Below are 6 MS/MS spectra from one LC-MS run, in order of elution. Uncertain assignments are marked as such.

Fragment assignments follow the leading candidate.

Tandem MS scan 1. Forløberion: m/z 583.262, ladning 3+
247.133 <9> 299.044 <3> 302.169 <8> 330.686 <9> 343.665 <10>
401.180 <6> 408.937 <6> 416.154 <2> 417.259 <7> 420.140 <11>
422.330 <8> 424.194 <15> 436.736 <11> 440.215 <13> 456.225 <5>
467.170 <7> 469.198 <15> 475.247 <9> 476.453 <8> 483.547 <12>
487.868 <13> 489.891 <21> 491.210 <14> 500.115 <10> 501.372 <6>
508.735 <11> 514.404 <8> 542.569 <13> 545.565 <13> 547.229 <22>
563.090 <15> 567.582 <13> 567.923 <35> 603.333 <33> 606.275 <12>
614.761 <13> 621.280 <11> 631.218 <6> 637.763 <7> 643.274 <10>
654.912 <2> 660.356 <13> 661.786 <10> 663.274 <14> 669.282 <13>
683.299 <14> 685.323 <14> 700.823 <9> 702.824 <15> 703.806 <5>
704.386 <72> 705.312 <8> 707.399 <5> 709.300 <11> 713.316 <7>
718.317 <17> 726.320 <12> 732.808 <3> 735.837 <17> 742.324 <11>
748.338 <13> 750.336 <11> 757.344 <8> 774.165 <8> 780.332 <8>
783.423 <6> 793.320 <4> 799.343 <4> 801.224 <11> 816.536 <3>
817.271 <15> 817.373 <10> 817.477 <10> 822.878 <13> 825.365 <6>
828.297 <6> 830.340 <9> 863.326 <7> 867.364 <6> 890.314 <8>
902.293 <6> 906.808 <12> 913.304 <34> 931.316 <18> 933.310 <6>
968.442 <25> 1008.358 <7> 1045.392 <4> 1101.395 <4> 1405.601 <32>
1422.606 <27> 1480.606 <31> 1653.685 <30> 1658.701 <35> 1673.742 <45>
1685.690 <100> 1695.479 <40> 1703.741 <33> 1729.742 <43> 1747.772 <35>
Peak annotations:
y4 2+	302.17
y3	417.26
y4	603.33
y5	704.39
y13-H2O 2+	748.34
y13 2+	757.34
b8	817.27
y6	817.48
b9-H2O	913.30
b9	931.32
parent	1747.77
Suggested sequence: AYNNSGGENITWNRK plus an aluminium ion in place of three protons (+23.958 Da), site not determined (toss-up)
Measured neutral mass: 1746.764 Da

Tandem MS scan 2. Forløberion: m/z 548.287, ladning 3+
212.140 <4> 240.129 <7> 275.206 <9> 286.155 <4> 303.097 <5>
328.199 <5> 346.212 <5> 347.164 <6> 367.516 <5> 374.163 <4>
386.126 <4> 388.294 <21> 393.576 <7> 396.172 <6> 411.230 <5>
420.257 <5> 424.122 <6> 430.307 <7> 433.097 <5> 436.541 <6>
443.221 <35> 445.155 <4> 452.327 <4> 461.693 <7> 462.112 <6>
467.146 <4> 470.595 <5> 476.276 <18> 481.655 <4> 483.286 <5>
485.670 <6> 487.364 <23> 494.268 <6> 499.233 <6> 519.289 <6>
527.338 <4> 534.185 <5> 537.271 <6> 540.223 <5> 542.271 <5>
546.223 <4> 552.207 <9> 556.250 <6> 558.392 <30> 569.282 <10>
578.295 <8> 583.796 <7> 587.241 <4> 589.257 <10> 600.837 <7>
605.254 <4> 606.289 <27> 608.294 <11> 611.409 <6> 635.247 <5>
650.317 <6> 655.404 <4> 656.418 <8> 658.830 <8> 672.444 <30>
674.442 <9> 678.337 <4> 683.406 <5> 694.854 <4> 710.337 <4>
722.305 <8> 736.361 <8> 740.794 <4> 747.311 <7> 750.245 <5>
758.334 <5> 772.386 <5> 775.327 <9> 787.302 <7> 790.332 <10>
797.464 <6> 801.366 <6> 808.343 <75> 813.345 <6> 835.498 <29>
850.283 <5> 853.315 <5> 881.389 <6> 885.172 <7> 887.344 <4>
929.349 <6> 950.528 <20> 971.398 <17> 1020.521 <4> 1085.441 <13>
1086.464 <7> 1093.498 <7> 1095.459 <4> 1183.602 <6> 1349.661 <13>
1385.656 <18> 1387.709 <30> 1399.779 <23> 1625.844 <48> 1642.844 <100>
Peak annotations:
y2	275.21
b3	328.20
b6 2+	347.16
y3	388.29
b4	443.22
y4	487.36
y9 2+	519.29
y5	558.39
a5	578.30
b5-NH3	589.26
b5	606.29
y6-NH3	655.40
y6	672.44
b7-H2O	790.33
b7	808.34
y7	835.50
y8	950.53
b8	971.40
y9-NH3	1020.52
b9	1085.44
y10-NH3	1183.60
parent	1642.84
Suggested sequence: (cam)-AKADYSDYNAVIKK (long shot) or AK(cam)ADYSDYNAVIKK (long shot)
Localization is not certain.
Measured neutral mass: 1641.839 Da

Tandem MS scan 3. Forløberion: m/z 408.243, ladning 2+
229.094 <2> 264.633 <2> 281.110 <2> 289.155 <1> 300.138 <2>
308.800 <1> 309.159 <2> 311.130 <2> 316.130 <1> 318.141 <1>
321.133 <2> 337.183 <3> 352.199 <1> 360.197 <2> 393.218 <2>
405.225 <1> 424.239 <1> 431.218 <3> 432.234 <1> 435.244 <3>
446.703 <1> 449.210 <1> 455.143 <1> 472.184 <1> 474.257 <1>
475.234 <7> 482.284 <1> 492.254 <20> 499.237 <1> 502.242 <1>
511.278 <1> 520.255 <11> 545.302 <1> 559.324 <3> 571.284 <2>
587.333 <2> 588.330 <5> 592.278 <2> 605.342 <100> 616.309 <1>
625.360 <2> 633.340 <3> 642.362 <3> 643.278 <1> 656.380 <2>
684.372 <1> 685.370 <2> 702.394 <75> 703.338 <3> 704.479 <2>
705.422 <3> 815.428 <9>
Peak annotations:
y3	405.23
y4-NH3	475.23
y4	492.25
y5-H2O	587.33
y5	605.34
y6-H2O	684.37
y6-NH3	685.37
y6	702.39
Suggested sequence: IPLST(-h2o)FR (likely) or IPLS(-h2o)TFR (long shot)
Localization is not certain.
Source protein: Small ribosomal subunit protein uS3 (rpsC, A5FMZ4); Measured neutral mass: 814.471 Da

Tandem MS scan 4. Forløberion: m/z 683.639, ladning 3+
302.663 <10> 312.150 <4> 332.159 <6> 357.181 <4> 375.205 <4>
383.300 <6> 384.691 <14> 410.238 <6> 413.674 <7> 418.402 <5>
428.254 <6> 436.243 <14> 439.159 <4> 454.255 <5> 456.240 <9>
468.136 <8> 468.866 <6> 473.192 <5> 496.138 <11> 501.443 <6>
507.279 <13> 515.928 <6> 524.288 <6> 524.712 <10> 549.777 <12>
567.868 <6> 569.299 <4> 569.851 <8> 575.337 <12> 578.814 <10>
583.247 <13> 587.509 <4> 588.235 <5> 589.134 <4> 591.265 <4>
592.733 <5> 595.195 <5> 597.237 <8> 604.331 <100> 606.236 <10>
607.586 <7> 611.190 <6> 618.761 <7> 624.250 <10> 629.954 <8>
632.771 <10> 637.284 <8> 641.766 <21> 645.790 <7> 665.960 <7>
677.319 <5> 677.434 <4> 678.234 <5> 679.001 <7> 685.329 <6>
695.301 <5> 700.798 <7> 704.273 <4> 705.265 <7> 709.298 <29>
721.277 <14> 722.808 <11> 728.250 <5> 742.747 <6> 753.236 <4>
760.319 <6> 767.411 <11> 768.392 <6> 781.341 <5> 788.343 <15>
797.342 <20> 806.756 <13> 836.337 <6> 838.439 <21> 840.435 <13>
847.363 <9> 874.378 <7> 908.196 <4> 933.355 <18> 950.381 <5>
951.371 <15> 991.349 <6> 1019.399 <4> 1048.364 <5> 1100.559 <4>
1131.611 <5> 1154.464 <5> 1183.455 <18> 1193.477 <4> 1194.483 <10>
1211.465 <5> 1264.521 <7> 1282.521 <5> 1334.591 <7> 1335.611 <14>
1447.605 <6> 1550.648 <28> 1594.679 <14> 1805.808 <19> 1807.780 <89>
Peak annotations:
y6 2+	302.66
int(PYA)	332.16
b3	357.18
a4	428.25
y4	436.24
b4	456.24
y5	507.28
y10 2+	549.78
y6	604.33
y15-H2O 2+	788.34
y15 2+	797.34
y8	838.44
b9-H2O	933.36
b9	951.37
b11-H2O	1193.48
b11	1211.47
b12-H2O	1264.52
b12	1282.52
y12	1334.59
Suggested sequence: EINVSGDPDPYAYPASTTK with an aluminium ion in place of three protons (+23.958 Da); the site is not settled (very likely)
Source protein: Long-chain fatty acid transport protein (SAMN05444388_101530, A0A1M5GR50); Measured neutral mass: 2047.895 Da

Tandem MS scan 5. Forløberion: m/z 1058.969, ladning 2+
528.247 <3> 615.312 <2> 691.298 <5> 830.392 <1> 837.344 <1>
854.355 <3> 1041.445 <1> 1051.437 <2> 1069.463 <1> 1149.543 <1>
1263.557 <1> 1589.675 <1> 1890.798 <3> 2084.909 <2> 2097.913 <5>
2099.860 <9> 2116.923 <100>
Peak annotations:
b5	528.25
y5	615.31
b6	691.30
y7	830.39
b7-NH3	837.34
b7	854.36
b9-H2O	1051.44
b9	1069.46
y10	1149.54
y11	1263.56
y13	1589.68
parent	2116.92
Suggested sequence: NIN(deam)GQYYNTSMNTTFGYK (likely) or N(deam)INGQYYNTSMNTTFGYK (long shot) or NINGQ(deam)YYNTSMNTTFGYK (long shot)
Localization is not certain.
Source protein: Iron complex outermembrane recepter protein (SAMN05444388_10372, A0A1M5KGD8); Measured neutral mass: 2115.923 Da

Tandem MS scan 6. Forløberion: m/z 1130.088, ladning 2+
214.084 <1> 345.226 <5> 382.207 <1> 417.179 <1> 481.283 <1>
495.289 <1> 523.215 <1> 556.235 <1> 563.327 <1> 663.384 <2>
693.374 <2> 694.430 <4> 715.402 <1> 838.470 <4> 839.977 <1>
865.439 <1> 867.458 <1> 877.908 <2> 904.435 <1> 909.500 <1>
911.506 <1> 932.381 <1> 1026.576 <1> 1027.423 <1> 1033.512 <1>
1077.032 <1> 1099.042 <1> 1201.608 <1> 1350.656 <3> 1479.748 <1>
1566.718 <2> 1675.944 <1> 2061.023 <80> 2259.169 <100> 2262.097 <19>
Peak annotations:
y3	345.23
int(VPGQ)	382.21
b5	481.28
int(PGQVL)	495.29
b6-NH3	563.33
y7	715.40
b9	909.50
y13	1350.66
y15	1566.72
y20	2061.02
Suggested sequence: VVPGQVLSEGYATQN(deam)GELALGR (likely) or VVPGQVLSEGYATQ(deam)NGELALGR (long shot)
Localization is not certain.
Measured neutral mass: 2258.161 Da

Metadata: In terms of species, the sample is from Flavobacterium johnsoniae. Enzymatic digestion was performed using trypsin. These spectra were measured on timsTOF Pro.